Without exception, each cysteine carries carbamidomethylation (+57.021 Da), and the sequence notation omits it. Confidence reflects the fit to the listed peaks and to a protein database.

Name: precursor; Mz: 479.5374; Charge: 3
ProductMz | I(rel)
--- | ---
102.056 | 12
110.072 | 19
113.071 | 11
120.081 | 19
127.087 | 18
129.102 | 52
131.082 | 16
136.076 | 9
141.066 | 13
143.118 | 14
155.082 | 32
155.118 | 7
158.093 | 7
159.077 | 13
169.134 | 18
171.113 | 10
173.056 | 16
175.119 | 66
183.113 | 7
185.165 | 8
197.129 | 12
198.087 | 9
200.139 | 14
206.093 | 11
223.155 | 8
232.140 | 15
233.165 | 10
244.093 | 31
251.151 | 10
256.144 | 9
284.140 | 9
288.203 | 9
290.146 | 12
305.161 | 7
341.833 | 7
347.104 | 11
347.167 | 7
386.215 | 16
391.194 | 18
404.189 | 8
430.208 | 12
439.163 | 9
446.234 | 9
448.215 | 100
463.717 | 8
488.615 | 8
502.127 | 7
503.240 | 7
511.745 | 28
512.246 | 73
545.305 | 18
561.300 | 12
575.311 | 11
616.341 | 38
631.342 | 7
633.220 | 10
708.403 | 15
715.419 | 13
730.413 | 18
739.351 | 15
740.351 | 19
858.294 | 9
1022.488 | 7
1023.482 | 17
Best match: LSHELENIGTDR with an iron(III) ion in place of three protons (+52.911 Da) (unlocalised)
Posterior probability: 0.90
Source protein: Trigger factor (tig, Q0RPH4); Species: Frankia alni; Precursor neutral mass: 1435.590 Da
Matched peaks:
y4 448.215
y1 175.119
imm. H 110.072
y3 391.194
imm. E 102.056
y5 561.300
y4-H2O 430.208
y2 290.146
b5 633.220
b7-H2O 858.294
y1-NH3 158.093
b2-H2O 183.113
b4-H2O 502.127

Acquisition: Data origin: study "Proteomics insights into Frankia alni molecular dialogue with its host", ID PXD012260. The sample was taken from Frankia alni ACN14a. Experimental condition: strain: ACN14a. Cleavage enzyme: trypsin. Instrument = Q Exactive.